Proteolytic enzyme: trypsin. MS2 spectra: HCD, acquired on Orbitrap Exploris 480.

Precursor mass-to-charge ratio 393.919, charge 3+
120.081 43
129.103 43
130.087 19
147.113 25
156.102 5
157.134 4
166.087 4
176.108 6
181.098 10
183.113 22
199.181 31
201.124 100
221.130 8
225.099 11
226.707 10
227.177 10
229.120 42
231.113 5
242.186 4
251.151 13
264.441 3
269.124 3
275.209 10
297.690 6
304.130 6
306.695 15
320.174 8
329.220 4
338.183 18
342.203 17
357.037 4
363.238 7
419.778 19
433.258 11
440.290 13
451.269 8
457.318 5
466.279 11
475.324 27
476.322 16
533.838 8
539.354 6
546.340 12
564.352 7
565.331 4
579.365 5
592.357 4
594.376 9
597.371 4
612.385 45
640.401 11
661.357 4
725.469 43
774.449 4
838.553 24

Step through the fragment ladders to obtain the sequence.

Neutral mass 1178.735 Da (precursor m/z 393.919, 3+).

y ladder (C-terminus first), start = water + proton (19.018):
y1 147.113: +128.095 = K
y2 275.209: +128.096 = K
y4 475.324: +200.115 = maybe L/I + S, or T + V; order not shown
y5 612.385: +137.061 = H
y6 725.469: +113.084 = L/I
y7 838.553: +113.084 = L/I
Between the last y ion and the whole peptide (MH+): 341.19 = a stretch of undetermined residues

b fragments, read from the N-terminus, starting with one proton (1.007):
b2 229.120: +228.113 = maybe D + L/I, or E + V, or M + P; order not shown
b3 342.203: +113.083 = L/I

That gives [gap 228.113]LLLH[gap 200.115]KK; these steps do not settle the rest. Read L as L or I.

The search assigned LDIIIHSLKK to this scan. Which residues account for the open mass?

228.113 = LD (calculated 228.111)
200.115 = SL (calculated 200.116)
Total: 1178.739 Da calculated, 1178.735 Da from the precursor.

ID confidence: 0.99
Peak assignments:
129.103,y1-H2O
130.087,y1-NH3
147.113,y1
199.181,int(II-CO)
201.124,a2
225.099,int(HS)
227.177,int(II)
229.120,b2
242.186,int(LK)
251.151,int(IH)
275.209,y2
297.690,y5-H2O^2
306.695,y5^2
320.174,int(IHS-H2O)
329.220,int(SLK)
338.183,int(IHS)
342.203,b3
363.238,y6^2
419.778,y7^2
451.269,int(IIHS)
457.318,y4-H2O
466.279,int(HSLK)
475.324,y4
476.322,y8^2
533.838,y9^2
594.376,y5-H2O
612.385,y5
725.469,y6
774.449,b7-H2O
838.553,y7